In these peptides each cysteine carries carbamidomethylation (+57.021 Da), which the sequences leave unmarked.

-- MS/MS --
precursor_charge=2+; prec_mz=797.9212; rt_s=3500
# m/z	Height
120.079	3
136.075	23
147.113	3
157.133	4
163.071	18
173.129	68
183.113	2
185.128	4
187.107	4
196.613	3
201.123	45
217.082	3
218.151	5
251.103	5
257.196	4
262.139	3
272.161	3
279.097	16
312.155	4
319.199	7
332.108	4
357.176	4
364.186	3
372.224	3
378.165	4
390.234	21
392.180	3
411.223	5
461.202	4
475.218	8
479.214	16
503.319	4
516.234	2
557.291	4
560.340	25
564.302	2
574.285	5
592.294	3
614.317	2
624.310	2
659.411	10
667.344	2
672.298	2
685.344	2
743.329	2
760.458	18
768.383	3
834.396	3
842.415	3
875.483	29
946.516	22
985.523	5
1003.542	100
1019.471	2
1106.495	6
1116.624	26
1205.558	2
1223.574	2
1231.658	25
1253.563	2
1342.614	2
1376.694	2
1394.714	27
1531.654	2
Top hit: TVYDLGADTVGIATAK
Probability correct: 99%
Alternative assignments: nothing close
Modified residues: none | Molecular formula: C70H115N17O25 | Calculated monoisotopic mass: 1593.8250 Da | Precursor mass error: +1.8 ppm | Bond coverage: 14 of 15 | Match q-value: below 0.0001 | Neutral mass: 1593.828 Da | Termini: one end was not made by the enzyme | Stretches of unproven order: T1-V2
Assigned peaks: y1 = 147.11 | y2 = 218.15 | y3 = 319.20 | y4 = 390.23 | y5 = 503.32 | y6 = 560.34 | y7 = 659.41 | y8 = 760.46 | y9 = 875.48 | y10 = 946.52 | y11 = 1003.54 | y12 = 1116.62 | y13 = 1231.66 | y14 = 1394.71 | b2 = 201.12 | b3 = 364.19 | b4 = 479.21 | b5 = 592.29 | y4-H2O = 372.22 | y11-H2O = 985.52 | y14-H2O = 1376.69 | b2-H2O = 183.11 | b4-H2O = 461.20 | b5-H2O = 574.29 | a2 = 173.13 | a5 = 564.30 | internal-IA-CO = 157.13 | internal-IA = 185.13 | internal-DT = 217.08 | internal-YD-CO = 251.10 | internal-YD = 279.10 | internal-DLGA = 357.18 | internal-VYD = 378.17 | internal-YDL = 392.18 | imm Y = 136.08

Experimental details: Organism(s): Sordaria macrospora. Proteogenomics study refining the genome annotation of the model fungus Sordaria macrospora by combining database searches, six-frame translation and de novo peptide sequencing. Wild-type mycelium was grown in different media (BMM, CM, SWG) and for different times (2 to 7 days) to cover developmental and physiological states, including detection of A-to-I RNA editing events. Sample conditions: strain: R19027 (wild type); genotype: wild type; genome: PRJNA391581; material: mycelium; time: 7 days; medium: BMM liquid medium; method: trypsin digestion, pH 8. Protease for the digest: trypsin.